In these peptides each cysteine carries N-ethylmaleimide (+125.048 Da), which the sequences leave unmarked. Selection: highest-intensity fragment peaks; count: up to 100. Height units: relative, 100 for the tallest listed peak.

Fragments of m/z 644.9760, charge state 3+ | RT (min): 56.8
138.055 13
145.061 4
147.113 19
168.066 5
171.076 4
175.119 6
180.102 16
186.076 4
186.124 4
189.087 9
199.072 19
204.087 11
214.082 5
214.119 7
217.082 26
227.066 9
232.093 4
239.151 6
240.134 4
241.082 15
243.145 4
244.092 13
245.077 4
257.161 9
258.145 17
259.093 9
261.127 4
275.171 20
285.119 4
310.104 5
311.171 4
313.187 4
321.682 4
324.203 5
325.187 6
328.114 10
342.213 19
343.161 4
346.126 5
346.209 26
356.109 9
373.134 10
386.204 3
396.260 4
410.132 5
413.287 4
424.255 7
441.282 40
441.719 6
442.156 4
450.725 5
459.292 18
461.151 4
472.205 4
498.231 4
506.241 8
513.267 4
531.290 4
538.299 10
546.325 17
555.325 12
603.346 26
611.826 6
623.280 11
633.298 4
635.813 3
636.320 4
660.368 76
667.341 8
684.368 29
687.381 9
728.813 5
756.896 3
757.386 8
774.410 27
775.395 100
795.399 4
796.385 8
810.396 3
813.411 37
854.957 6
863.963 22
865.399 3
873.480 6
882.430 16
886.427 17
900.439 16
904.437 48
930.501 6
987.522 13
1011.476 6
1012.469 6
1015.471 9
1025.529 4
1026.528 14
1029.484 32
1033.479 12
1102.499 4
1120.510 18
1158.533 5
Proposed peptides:
1. KNVVNEESEEDGGSLAQK (99%)
Modified residues: none; Elemental formula: C78H129N23O34; Precursor mass error: -0.5 ppm; Bond coverage: 16 of 17; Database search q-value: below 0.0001; Source protein: Kinesin heavy chain (Khc, P17210); Position in protein: 834-851; Protein's organism: Drosophila melanogaster; Neutral mass: 1931.906 Da; Order taken from the database: K1-N2
Matched peaks:
147.113 y1
186.124 internal NV-CO
189.087 internal ES-CO
199.072 internal ES-H2O
214.119 internal NV
217.082 internal ES
227.066 internal ED-H2O
241.082 internal EE-H2O
243.145 b2
244.092 internal NE
245.077 internal ED
257.161 y2-H2O
258.145 y2-NH3
259.093 internal EE
275.171 y2
313.187 internal NVV
321.682 y7-H2O++
324.203 b3-H2O
325.187 b3-NH3
328.114 internal EES-H2O
342.213 b3
343.161 internal VNE
346.126 internal EES
346.209 y3
373.134 internal NEE
413.287 a4
424.255 b4-NH3
441.282 b4
441.719 b8-H2O++
450.725 b8++
459.292 y4
461.151 internal SEED
472.205 internal VNEE
506.241 b9-H2O++
538.299 b5-NH3
546.325 y5
555.325 b5
603.346 y6
660.368 y7
667.341 b6-NH3
684.368 b6
728.813 b14-H2O++
757.386 y8-H2O
775.395 y8
795.399 b7-H2O
796.385 b7-NH3
813.411 b7
882.430 b8-H2O
886.427 y9-H2O
900.439 b8
904.437 y9
1011.476 b9-H2O
1015.471 y10-H2O
1029.484 b9
1033.479 y10
1102.499 y11-H2O
1120.510 y11
1158.533 b10
Probable co-eluting peptide: SGSAGGVSGVEVQR [z=2] - b2 145.061, y1 175.119, b3 232.093, y4 531.290, y6 687.381, y7 774.410, y8 873.480, y9 930.501, y10 987.522

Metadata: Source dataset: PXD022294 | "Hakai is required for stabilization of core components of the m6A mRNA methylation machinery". Species of origin: Drosophila melanogaster. Recorded for this sample: strain: S2R+; material: cells; genotype: control knockdown (lacZ dsRNA). Cleaved with trypsin. Data were collected with HCD fragmentation on Q Exactive Plus.